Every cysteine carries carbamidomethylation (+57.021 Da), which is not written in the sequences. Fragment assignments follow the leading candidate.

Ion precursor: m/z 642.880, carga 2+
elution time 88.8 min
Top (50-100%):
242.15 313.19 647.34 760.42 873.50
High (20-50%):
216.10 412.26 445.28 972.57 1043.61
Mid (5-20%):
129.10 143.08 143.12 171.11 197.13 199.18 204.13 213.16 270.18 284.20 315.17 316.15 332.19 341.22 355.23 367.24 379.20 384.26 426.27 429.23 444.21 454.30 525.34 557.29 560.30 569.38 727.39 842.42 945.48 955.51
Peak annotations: 204.13 [y2+ +GK], 332.19 [y3+ +Q], 445.28 [y4+ +L], 560.30 [y5+ +D], 647.34 [y6+ +S], 760.42 [y7+ +I], 873.50 [y8+ +L], 972.57 [y9+ +V], 1043.61 [y10+ +A], 143.08 [b2+ +AA], 242.15 [b3+ +V], 313.19 [b4+ +A], 412.26 [b5+ +V], 525.34 [b6+ +L], 129.10 [y1-H2O+], 315.17 [y3-NH3+], 384.26 [a5+], 143.12 [internal AV-CO], 171.11 [internal AV], 213.16 [internal VL], 270.18 [internal VAV], 284.20 [internal AVL], 316.15 [internal ISD], 341.22 [internal AVAV], 429.23 [internal LISD], 444.21 [internal SDLQ]
Proposed peptide: AAVAVLISDLQGK
Probability: 99%
Matched intensity: 84%; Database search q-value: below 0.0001; Order not fixed by the main ion series: G12-K13

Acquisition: Sample conditions: organism: Cuerna striata; material: spermatostyles (pooled from several males); extract: SDS-PAGE gel slice, in-gel tryptic digest; fraction: gel slice 2. Enzyme used for proteolysis: trypsin. What were the spectra measured on? Orbitrap Fusion Lumos.